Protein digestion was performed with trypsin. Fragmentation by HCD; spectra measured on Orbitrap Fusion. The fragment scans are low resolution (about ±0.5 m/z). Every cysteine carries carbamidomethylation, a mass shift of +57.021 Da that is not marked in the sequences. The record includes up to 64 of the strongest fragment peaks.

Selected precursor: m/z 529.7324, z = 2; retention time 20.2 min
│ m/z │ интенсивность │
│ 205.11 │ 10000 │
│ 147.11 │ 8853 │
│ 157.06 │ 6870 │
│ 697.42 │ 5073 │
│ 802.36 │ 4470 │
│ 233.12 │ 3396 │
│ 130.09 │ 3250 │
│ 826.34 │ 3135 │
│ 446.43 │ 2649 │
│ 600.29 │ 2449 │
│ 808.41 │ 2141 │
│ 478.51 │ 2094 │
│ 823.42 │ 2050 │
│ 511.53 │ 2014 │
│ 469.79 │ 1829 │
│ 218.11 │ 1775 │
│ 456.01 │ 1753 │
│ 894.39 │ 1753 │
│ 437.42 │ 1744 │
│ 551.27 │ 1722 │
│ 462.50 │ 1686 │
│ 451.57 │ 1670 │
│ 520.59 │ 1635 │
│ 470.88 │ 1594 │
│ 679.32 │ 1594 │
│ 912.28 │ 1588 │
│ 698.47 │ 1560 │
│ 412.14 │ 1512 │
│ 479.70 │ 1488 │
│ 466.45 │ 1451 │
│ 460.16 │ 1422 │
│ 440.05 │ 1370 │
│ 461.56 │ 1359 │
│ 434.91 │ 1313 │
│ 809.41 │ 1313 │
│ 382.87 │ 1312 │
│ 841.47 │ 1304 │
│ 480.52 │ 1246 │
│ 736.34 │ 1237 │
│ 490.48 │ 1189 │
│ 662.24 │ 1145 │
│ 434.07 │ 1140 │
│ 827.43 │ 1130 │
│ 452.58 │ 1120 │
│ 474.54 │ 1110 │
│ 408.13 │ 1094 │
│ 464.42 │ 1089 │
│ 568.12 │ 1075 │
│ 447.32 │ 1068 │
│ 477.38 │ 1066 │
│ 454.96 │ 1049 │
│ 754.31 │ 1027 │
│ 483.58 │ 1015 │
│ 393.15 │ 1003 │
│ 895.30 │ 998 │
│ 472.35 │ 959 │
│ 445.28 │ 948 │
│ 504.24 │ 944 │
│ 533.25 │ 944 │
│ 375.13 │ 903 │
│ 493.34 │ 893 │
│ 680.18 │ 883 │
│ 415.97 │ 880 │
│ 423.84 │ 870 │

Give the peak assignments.
y1-NH3+ at 130.09 | y1+ at 147.11 | a2+ at 205.11 | y2+ at 218.11 | b2+ at 233.12 | y6+ at 600.29 | y7-H2O+ at 679.32 | y7-H2O+ isotope at 680.18 | y7+ at 697.42 | y7+ isotope at 698.47 | b7-H2O+ at 736.34 | b7+ at 754.31 | y8-H2O+ at 808.41 | y8-H2O+ isotope at 809.41 | b8-H2O+ at 823.42 | y8+ at 826.34 | y8+ isotope at 827.43 | b9-H2O+ at 894.39 | b9-H2O+ isotope at 895.30

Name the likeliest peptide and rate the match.
TMEPHSASAQ 99%

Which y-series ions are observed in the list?
y1, y2, y6, y7 and y8.

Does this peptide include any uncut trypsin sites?
No, none.

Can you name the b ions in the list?
b2 and b7.

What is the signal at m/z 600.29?
m/z 600.29, ion y6+, the last 6 residues (HSASAQ), charge 1+.